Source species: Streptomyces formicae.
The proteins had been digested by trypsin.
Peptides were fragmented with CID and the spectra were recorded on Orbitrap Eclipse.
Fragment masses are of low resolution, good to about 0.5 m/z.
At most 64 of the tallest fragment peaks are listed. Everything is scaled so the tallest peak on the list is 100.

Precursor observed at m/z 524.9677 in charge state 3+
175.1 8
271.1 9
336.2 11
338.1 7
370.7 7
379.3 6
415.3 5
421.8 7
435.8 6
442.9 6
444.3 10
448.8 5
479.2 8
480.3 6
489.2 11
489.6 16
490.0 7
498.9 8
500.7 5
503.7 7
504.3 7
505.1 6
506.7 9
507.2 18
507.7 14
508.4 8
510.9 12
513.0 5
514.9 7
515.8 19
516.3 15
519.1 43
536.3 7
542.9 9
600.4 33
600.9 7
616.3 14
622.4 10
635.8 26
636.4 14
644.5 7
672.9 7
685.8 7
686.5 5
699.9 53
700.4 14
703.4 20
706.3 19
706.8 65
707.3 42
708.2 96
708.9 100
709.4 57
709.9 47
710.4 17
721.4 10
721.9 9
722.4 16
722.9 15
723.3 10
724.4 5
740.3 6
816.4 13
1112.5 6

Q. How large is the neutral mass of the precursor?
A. The m/z less the proton mass (1.00728), all multiplied by 3, is 1571.881 Da.

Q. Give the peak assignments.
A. 175.1 = y(1) +R; 616.3 = y(6); 703.4 = y(7) +S; 816.4 = y(8) +L; 1112.5 = y(11) +PAQ; 379.3 = b(4)++; 435.8 = b(5)++ +L; 479.2 = b(6)++ +S; 507.7 = b(7)++ +G; 536.3 = b(8)++ +G; 600.4 = b(9)++ +Q; 635.8 = b(10)++ +A; 699.9 = b(11)++ +Q; 740.3 = b(4)-NH3; 519.1 = parent-H2O+++

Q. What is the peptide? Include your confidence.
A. [+304.2071]-RPAQLSGGQAQR [99%]

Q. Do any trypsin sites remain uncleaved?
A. No.

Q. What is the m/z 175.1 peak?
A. Ion y(1) is the peak at m/z 175.1: the last residue (R), charge 1+.

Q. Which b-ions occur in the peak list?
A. b4, b5, b6, b7, b8, b9, b10 and b11.